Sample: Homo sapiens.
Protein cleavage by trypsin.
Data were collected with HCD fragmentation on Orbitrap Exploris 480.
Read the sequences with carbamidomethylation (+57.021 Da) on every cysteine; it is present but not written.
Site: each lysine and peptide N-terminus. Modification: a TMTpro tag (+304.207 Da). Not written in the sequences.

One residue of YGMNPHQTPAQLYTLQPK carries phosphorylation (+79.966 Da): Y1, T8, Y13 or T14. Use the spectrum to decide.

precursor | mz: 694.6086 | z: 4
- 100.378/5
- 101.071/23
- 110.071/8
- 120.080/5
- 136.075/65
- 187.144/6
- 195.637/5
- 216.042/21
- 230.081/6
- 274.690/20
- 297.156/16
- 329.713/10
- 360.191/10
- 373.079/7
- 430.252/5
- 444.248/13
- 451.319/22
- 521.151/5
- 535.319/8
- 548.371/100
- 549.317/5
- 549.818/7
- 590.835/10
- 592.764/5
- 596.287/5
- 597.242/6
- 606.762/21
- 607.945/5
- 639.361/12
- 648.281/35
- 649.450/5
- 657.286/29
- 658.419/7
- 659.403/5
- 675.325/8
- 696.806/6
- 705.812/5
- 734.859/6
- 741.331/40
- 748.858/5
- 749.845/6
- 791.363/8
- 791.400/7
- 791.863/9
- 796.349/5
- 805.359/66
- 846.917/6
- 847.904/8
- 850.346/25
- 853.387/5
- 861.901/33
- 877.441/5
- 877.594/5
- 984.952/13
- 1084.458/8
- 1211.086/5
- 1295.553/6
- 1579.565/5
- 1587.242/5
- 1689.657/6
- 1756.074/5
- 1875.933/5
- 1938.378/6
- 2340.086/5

The modification is located at Y1, i.e. Y(ph)GMNPHQTPAQLYTLQPK. The signal assigned to b7++ at 606.762, b4 at 850.346 and b6 at 1084.458 is compatible with Y1 and not with T8. Modification at Y1 explains b10++ at 741.331, b11++ at 805.359 and b12++ at 861.901; modification at Y13 does not. Fits Y1, not T14: b10++ at 741.331, b11++ at 805.359 and b12++ at 861.901.

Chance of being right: 0.99
Matched peaks: y1 (451.319), y2 (548.371), y2++ (274.690), b4 (850.346), b6 (1084.458), b7++ (606.762), b8++ (657.286), b9++ (705.812), b10++ (741.331), b11++ (805.359), b12++ (861.901), y3-H2O (658.419), y3-NH3 (659.403), b8-H2O (1295.553), b8-H2O++ (648.281), b9-H2O++ (696.806), b11-H2O++ (796.349), b12-NH3++ (853.387), b14-H2O++ (984.952), internal PAQ (297.156), imm(Q) (101.071), imm(H) (110.071), imm(Y) (136.075), imm(Y(ph)) (216.042)